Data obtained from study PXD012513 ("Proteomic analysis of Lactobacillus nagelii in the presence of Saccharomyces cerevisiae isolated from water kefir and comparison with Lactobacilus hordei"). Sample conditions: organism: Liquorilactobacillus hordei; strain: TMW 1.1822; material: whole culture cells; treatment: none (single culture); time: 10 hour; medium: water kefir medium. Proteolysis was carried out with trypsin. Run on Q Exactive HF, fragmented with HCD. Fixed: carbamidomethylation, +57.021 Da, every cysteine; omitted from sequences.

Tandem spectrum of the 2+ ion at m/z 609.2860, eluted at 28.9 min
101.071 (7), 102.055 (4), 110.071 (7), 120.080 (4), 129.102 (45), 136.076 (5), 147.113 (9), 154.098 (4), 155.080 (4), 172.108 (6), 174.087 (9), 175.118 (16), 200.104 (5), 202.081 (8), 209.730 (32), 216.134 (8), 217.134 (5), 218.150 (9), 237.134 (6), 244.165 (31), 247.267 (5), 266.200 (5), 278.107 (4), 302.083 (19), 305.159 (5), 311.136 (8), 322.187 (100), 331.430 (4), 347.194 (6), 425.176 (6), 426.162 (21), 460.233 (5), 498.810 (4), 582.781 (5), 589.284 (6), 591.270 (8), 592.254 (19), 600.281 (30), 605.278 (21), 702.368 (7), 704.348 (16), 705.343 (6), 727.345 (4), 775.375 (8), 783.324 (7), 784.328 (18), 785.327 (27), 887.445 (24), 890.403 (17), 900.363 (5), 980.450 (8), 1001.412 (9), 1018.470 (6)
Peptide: QAQDAVEEEAK [99%]
Modifications: none | Chemical formula: C49H80N14O22 | Theoretical neutral mass: 1216.5572 Da | Explained intensity: 34% | Protein: Small ribosomal subunit protein uS2 (rpsB, A0A3Q8CAP0) | Protein positions: 75-85 | Taxon: Liquorilactobacillus hordei | Measured neutral mass: 1216.557 Da | Order taken from the database: Q1-A2
Matched peaks:
147.113: y(1)
218.150: y(2)
347.194: y(3)
605.278: y(5)
704.348: y(6)
775.375: y(7)
890.403: y(8)
1018.470: y(9)
200.104: b(2)
129.102: y(1)-H2O
311.136: b(3)-NH3
425.176: b(4)-H2O
426.162: b(4)-NH3
101.071: a(1)
172.108: a(2)
600.281: precursor-H2O 2+
102.055: immonium E